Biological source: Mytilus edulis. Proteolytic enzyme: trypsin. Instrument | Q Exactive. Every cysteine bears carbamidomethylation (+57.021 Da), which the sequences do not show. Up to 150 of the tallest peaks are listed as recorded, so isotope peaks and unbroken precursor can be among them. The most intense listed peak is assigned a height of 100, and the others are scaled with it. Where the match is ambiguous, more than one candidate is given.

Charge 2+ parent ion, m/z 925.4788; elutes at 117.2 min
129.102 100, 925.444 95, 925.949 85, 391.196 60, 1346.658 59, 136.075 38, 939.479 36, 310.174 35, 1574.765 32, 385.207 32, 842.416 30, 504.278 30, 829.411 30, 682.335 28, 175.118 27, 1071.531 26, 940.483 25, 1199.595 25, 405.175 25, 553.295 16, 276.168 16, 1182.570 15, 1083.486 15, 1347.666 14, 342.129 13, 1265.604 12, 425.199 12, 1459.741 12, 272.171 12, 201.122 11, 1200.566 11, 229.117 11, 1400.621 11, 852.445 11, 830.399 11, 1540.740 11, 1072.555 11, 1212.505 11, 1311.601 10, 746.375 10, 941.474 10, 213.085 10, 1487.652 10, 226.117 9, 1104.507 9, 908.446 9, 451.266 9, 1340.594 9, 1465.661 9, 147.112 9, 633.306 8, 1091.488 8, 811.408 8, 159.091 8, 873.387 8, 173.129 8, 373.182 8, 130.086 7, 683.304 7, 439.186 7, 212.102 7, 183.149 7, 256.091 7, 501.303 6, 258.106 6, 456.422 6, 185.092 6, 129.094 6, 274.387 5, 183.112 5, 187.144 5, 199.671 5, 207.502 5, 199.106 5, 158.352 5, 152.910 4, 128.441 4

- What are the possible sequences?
  FKDIFQEIFEKDYK (fairly high, 90%)

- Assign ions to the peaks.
  y1: 147.112
y2: 310.174
y3: 425.199
y4: 553.295
y5: 682.335
y6: 829.411
y8: 1071.531
y9: 1199.595
y10: 1346.658
y11: 1459.741
y12: 1574.765
b2: 276.168
b3: 391.196
b4: 504.278
b7: 908.446
b12: 1540.740
y1-H2O: 129.102
y1-NH3: 130.086
y9-NH3: 1182.570
b3-H2O: 373.182
internal DI-CO: 201.122
internal DI: 229.117
internal QE: 258.106
internal FQE: 405.175
imm(Y): 136.075
y10 13C: 1347.666

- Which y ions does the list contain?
  y1, y2, y3, y4, y5, y6, y8, y9, y10, y11 and y12.

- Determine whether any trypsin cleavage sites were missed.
  2, on the C-terminal side of K2 and K11.

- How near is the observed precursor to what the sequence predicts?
  By calculation the m/z is 925.4722, which means an error of +7.2 ppm.

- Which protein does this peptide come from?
  Isocitrate dehydrogenase [NADP] (MEDL_67662, A0A8S3VHW6), residues 260 to 273.